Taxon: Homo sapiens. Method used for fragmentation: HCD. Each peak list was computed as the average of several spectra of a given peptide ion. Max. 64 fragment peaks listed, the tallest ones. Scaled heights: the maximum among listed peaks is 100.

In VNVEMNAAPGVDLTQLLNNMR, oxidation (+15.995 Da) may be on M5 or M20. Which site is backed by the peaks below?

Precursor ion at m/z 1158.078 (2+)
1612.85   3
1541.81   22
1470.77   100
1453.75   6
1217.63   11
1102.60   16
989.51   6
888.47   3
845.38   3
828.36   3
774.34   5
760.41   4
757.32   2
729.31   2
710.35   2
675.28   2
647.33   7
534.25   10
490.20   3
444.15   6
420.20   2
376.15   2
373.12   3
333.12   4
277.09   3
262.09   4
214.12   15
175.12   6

Agreement with y9 at 1102.60, y13 at 1470.77 and y14 at 1541.81 is found for M5 but not for M20. Assigned site M5: VNVEM(+15.99)NAAPGVDLTQLLNNMR.

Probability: 99%
Matched peaks: {"175.12": "y1", "214.12": "b2", "262.09": "M(+15.99)N internal", "277.09": "EM(+15.99) internal", "333.12": "M(+15.99)NA internal", "376.15": "VEM(+15.99) internal", "420.20": "y3", "490.20": "NVEM(+15.99) internal", "534.25": "y4", "647.33": "y5", "710.35": "b7-CH4SO", "757.32": "b7-NH3", "760.41": "y6", "774.34": "b7", "828.36": "b8-NH3", "845.38": "b8", "888.47": "y7", "989.51": "y8", "1102.60": "y9", "1217.63": "y10", "1453.75": "y13-NH3", "1470.77": "y13", "1541.81": "y14", "1612.85": "y15"}